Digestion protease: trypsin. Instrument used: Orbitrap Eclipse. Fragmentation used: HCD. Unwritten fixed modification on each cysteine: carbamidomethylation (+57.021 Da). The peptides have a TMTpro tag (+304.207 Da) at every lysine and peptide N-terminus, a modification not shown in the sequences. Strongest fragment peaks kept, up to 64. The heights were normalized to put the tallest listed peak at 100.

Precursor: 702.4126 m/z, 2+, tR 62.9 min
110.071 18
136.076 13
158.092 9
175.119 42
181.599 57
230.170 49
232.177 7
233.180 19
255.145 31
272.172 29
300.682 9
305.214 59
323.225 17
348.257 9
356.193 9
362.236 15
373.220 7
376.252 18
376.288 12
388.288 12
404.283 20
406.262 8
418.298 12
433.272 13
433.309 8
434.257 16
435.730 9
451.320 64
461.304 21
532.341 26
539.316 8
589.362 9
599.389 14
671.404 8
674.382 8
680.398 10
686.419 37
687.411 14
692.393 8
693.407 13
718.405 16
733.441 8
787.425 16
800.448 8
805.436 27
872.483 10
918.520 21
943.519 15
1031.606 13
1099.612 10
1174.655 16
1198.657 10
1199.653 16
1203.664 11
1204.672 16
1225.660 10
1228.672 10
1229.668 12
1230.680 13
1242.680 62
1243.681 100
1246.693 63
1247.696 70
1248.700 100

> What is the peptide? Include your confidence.
GVAGESLLTPR
Posterior probability: 0.99
Could also be: none

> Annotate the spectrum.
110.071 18 ?
136.076 13 ?
158.092 9 y1-NH3
175.119 42 y1
181.599 57 ?
230.170 49 ?
232.177 7 ?
233.180 19 ?
255.145 31 y2-NH3
272.172 29 y2
300.682 9 ?
305.214 59 intact tag
323.225 17 ?
348.257 9 ?
356.193 9 y3-NH3
362.236 15 b1
373.220 7 y3
376.252 18 ?
376.288 12 ?
388.288 12 ?
404.283 20 ?
406.262 8 ?
418.298 12 ?
433.272 13 ?
433.309 8 a2
434.257 16 ?
435.730 9 ?
451.320 64 ?
461.304 21 b2
532.341 26 b3
539.316 8 ?
589.362 9 b4
599.389 14 y5
671.404 8 ?
674.382 8 ?
680.398 10 ?
686.419 37 y6
687.411 14 ?
692.393 8 ?
693.407 13 prec-H2O++
718.405 16 b5
733.441 8 ?
787.425 16 b6-H2O
800.448 8 ?
805.436 27 b6
872.483 10 y8
918.520 21 b7
943.519 15 y9
1031.606 13 b8
1099.612 10 ?
1174.655 16 ?
1198.657 10 ?
1199.653 16 ?
1203.664 11 ?
1204.672 16 ?
1225.660 10 ?
1228.672 10 ?
1229.668 12 ?
1230.680 13 ?
1242.680 62 ?
1243.681 100 ?
1246.693 63 ?
1247.696 70 ?
1248.700 100 ?

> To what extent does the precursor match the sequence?
m/z (calc) = 702.4125; error = +0.1 ppm.

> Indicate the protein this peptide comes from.
Phospholipase ABHD3 (Abhd3, Q91ZH7), residues 178 to 188.

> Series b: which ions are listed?
b1, b2, b3, b4, b5, b6, b7 and b8.

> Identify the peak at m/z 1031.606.
Ion: b8. m/z: 1031.606. Corresponds to the first 8 residues (GVAGESLL), charge 1+.